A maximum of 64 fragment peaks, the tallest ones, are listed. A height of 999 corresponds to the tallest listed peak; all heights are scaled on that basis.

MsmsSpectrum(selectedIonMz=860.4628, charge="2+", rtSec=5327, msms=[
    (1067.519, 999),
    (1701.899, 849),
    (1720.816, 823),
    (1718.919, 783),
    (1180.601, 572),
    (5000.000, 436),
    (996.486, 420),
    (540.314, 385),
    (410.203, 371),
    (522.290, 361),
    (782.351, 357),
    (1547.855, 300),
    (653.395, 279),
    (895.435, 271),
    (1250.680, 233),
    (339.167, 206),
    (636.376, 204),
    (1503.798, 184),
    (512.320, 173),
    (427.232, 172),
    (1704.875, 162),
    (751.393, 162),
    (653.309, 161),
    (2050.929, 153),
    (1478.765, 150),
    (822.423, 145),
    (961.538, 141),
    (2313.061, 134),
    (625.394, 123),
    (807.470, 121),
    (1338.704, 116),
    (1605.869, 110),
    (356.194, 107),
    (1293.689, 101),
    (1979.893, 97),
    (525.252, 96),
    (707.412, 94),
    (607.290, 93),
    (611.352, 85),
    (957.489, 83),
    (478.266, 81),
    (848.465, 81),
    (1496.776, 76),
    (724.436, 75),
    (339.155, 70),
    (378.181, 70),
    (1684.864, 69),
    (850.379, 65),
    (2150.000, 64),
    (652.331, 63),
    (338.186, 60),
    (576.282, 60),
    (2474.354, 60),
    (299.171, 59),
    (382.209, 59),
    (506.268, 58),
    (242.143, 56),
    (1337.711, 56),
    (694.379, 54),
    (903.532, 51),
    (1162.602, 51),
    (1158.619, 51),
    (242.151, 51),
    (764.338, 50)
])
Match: QLNALIATIEQFC(+57.02)AK
Chance of being right: 99%
PTMs: carbamidomethylation on C13 | Chemical formula: C76H126N20O23S | Mass error: +4.9 ppm | Cleavages seen: 11 of 14 | Residues whose order the peaks leave open: Q1-L2, C13-K15
What each peak is:
378.181	y3
525.252	y4
653.309	y5
782.351	y6
895.435	y7
996.486	y8
1067.519	y9
1180.601	y10
1293.689	y11
1478.765	y13
242.151	b2
356.194	b3
427.232	b4
540.314	b5
653.395	b6
724.436	b7
764.338	y6-H2O
1162.602	y10-H2O
338.186	b3-H2O
339.167	b3-NH3
410.203	b4-NH3
636.376	b6-NH3
707.412	b7-NH3
807.470	b8-H2O
512.320	a5
299.171	internal-LNA

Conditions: Biological source: Adineta vaga. Cleaved with trypsin. Source instrument: timsTOF Pro.